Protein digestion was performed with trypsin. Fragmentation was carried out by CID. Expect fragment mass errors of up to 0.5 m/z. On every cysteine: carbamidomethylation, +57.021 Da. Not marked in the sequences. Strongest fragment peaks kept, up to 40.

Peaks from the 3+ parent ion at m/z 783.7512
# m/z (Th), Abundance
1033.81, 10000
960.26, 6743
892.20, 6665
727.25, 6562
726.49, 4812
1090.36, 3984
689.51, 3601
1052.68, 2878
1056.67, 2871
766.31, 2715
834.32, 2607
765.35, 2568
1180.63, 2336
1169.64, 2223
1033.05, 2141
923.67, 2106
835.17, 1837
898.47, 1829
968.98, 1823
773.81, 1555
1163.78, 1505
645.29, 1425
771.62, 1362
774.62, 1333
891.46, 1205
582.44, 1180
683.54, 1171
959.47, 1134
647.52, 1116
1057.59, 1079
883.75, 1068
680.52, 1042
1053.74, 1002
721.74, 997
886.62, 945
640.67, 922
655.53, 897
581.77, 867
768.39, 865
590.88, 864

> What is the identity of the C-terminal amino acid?
It is lysine (K).

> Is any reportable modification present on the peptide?
Yes (a heavy SILAC label on K5, a heavy SILAC label on K19 and a heavy SILAC label on K20).

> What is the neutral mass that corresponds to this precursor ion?
First m/z − 1.00728, then × 3: 2348.232 Da.

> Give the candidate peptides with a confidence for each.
{"GIIFK[Label:13C(6)15N(2)]DTDSALQENEELFK[Label:13C(6)15N(2)]K[Label:13C(6)15N(2)]": "99%"}

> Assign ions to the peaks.
ion	m/z
y17^2+	1033.81
y16^2+	960.26
y15^2+	892.20
y18^3+	727.25
y12^2+	726.49
y18^2+	1090.36
y17^3+	689.51
y8	1052.68
b10	1056.67
y9	1180.63
b11	1169.64
y7	923.67
b8	898.47
y10^2+	647.52
b10 isotope	1057.59
y5	680.52
y8 isotope	1053.74
y16^3+ or b12-18^2+	640.67
y9^2+	590.88

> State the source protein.
Iron-sulfur cluster assembly SufBD family protein SAV0846 (SAV0846, Q99VF9), residues 140 to 159.

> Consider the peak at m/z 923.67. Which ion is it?
The peak at m/z 923.67 belongs to y7, i.e. the last 7 residues (NEELFKK), charge 1+.

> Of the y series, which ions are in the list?
y5, y7, y8, y9, y10, y12, y15, y16, y17 and y18.